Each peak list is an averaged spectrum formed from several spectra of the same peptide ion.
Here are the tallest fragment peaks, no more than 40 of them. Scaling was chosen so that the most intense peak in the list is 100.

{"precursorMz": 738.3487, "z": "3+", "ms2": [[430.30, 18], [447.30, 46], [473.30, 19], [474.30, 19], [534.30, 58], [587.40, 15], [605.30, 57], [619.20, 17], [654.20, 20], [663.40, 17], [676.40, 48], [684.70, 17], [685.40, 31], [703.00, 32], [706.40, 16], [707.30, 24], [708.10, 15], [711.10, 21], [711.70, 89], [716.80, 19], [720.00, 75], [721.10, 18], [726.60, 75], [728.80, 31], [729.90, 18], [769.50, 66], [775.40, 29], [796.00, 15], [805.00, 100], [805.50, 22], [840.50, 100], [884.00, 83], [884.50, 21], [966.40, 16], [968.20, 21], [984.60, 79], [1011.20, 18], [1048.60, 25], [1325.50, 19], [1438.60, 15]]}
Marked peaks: 447.30 y4, 534.30 y5 +S, 605.30 y6 +A, 676.40 y7 +A, 775.40 y8 +V, 966.40 b9, 1325.50 b13, 663.40 b13²⁺, 1438.60 b14 +I, 720.00 b14²⁺, 769.50 b15²⁺ +V, 805.00 b16²⁺ +A, 840.50 b17²⁺ +A, 884.00 b18²⁺ +S, 984.60 b20²⁺ +NS, 430.30 y4-NH3, 587.40 y6-H2O, 968.20 y20-H2O²⁺, 711.10 b14-H2O²⁺, 796.00 b16-H2O²⁺, 1011.20 b21-H2O²⁺
ID: LFSDESTDASNSAIVAASNSAR, probability 90%
Elemental formula: C90H145N27O38
Calculated monoisotopic mass: 2212.0244 Da
Intensity explained: 63%
Bond coverage: 8 of 21
Source protein: Probable acid phosphatase SPBC4.06 (SPBC4.06, Q9USS6)
Protein's organism: Schizosaccharomyces pombe

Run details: The sample material stems from Schizosaccharomyces pombe. Method used for fragmentation: CID. Low-resolution MS/MS; allow 0.5 m/z on fragment masses.